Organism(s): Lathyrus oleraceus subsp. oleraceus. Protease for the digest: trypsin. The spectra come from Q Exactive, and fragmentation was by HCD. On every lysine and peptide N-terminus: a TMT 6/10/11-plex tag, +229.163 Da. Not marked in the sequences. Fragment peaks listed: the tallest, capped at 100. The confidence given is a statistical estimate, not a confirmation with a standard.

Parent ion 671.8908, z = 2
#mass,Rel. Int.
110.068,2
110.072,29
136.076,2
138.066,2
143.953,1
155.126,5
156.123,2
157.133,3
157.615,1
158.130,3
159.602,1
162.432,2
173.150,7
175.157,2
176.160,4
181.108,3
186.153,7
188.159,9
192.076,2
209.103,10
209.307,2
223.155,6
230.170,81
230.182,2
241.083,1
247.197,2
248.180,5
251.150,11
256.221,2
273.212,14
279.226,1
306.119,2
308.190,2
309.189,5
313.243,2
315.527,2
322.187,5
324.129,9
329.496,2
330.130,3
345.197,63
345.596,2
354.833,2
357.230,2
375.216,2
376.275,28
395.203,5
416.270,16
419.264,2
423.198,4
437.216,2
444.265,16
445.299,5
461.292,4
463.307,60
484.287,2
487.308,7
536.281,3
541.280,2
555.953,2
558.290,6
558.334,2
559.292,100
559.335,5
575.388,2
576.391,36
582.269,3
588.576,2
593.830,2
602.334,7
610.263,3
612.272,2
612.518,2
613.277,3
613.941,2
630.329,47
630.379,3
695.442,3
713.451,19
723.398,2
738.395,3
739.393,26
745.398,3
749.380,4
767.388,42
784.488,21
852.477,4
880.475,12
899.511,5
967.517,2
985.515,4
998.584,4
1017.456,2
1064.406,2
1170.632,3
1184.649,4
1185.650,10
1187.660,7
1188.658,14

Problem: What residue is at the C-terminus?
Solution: Lysine (K).

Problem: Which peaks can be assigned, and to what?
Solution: 559.292 [b3], 230.170 [cleaved tag], 345.197 [b1], 463.307 [y2], 630.329 [b4], 767.388 [b5], 576.391 [y3], 110.072 [immonium H], 376.275 [y1], 739.393 [a5], 784.488 [y5], 713.451 [y4], 416.270 [a2], 444.265 [b2], 880.475 [b6], 251.150 [internal HL], 209.103 [internal AH], 324.129 [internal DAH], 602.334 [a4], 223.155 [internal HL-CO], 445.299 [y2-H2O], 899.511 [y6], 322.187 [internal AHL], 423.198 [internal VDAH], 749.380 [b5-H2O], 998.584 [y7], 852.477 [a6], 695.442 [y4-H2O], 181.108 [internal AH-CO], 357.230 [y4++], 437.216 [internal DAHL], 541.280 [b3-H2O]

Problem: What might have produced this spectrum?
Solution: DVDAHLSK - confident, 99%

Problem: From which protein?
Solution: Bet v I/Major latex protein domain-containing protein (KIW84_044613, A0A9D5AQL9, Pisum sativum), residues 176 to 183 (shared; other genes: 1).

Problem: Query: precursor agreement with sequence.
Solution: The deviation from the calculated m/z of 671.8902 is +0.9 ppm.

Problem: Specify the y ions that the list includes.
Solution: y1, y2, y3, y4, y5, y6 and y7.

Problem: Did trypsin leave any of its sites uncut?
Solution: There are none.